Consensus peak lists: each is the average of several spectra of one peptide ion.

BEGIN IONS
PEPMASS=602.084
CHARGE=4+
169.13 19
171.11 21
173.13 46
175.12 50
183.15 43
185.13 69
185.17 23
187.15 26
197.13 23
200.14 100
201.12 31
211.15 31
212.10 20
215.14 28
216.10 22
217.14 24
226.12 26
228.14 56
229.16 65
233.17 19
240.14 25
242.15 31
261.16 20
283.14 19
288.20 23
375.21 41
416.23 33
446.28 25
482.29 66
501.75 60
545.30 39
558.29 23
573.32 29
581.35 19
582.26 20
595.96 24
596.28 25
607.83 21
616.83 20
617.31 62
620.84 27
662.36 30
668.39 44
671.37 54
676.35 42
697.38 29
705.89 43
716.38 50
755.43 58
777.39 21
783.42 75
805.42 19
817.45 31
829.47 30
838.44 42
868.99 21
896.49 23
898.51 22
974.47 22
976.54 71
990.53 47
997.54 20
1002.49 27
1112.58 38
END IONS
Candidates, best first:
* LALQNENIVGIKDTIDSVGHLR (almost certain, 99%)
Modified residues: none
Elemental formula: C104H177N31O34
Protein match: Probable 2-dehydro-3-deoxy-D-pentonate aldolase YjhH (yjhH, P39359)
Interpreted peaks: y1 (175.12); b2 (185.13); y2 (288.20); y4 (482.29); y5 (581.35); y11 2+ (620.84); y6 (668.39); y13-NH3 2+ (697.38); y13 2+ (705.89); b14 2+ (755.43); b7 (783.42); y16 2+ (868.99); b8 (896.49); y18 2+ (990.53); y9 (997.54); y10 (1112.58)

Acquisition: The sample derives from Escherichia coli. Ion dissociation was performed by HCD.